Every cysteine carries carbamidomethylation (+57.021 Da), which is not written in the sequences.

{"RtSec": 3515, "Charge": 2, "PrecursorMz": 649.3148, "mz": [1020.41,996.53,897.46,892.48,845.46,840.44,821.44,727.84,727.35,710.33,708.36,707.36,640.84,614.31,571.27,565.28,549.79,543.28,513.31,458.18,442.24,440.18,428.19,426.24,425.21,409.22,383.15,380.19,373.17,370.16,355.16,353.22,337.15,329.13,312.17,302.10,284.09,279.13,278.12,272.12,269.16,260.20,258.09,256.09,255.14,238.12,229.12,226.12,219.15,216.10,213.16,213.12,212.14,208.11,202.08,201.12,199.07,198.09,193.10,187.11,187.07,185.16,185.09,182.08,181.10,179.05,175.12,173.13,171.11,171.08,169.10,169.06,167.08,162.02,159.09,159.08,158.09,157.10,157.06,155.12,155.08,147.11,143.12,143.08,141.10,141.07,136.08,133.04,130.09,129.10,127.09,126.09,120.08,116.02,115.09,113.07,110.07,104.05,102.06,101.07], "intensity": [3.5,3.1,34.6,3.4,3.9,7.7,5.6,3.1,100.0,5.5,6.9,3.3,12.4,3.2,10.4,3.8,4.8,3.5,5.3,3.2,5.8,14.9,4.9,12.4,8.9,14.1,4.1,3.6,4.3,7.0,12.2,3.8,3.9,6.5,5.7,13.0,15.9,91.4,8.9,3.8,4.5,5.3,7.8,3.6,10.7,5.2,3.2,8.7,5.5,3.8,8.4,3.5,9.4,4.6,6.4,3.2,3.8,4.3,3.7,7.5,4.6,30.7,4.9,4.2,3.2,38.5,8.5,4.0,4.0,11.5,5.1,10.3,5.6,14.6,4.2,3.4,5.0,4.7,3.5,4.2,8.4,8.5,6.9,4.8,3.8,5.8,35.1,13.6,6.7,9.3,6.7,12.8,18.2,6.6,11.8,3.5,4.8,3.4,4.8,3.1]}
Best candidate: EGDVGLPGM[Oxidation]PGPR [fairly confident]; EGDVGLP[Oxidation]GMPGPR [doubtful]
PTMs: oxidation on M9 | Bonds covered: 7 of 12 | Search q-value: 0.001 | Stretches of unproven order: E1-G2, P7-M9, P10-P12
What each peak is (best match):
102.06,a1
104.05,imm M
158.09,y1-NH3
159.08,a2
169.06,b2-H2O
175.12,y1
187.07,b2
255.14,y2-NH3
272.12,int GDV
284.09,b3-H2O
302.10,b3
312.17,y3-NH3
383.15,b4-H2O
409.22,y4-NH3
426.24,y4
440.18,b5-H2O
458.18,b5
543.28,a6
571.27,b6
710.33,y7-NH3
727.35,y7
840.44,y8
897.46,y9
996.53,y10

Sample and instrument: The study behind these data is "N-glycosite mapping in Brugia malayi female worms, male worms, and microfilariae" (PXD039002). Sample origin: Brugia malayi. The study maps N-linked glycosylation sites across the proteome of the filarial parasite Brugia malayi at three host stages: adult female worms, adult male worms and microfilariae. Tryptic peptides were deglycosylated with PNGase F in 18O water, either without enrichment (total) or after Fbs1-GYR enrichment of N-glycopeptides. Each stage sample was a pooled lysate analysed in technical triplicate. Sample details: material: microfilariae; time: microfilariae; treatment: PNGase F deglycosylation in 18O water; extract: total tryptic peptides (no enrichment). The digestion used trypsin. Spectra were recorded on Q Exactive using HCD fragmentation.